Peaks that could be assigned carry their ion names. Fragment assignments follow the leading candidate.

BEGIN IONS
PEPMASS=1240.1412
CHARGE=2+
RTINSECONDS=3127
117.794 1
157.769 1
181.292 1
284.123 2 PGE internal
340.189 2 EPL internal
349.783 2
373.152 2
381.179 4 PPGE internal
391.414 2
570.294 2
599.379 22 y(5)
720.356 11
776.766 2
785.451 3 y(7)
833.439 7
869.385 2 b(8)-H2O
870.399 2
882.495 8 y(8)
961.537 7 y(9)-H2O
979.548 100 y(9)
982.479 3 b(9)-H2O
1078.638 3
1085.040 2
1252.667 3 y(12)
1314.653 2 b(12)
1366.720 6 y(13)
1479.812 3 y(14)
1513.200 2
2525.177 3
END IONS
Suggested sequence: MVTFYGSTLLNSSVPPGEPLEIK
Confidence in the match: probable
Alternatives: none
Modifications: none | Elemental formula: C113H179N25O35S | Calculated mass: 2478.2716 Da | Mass error: -1.5 ppm | Share of listed intensity explained: 80% | Bonds covered: 8 of 22 | Protein match: Mitochondrial 10-formyltetrahydrofolate dehydrogenase (ALDH1L2, Q3SY69) | Location: 263-285 | Measured neutral mass: 2478.268 Da

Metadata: In terms of species, the sample is from Homo sapiens. The data were collected using HCD fragmentation.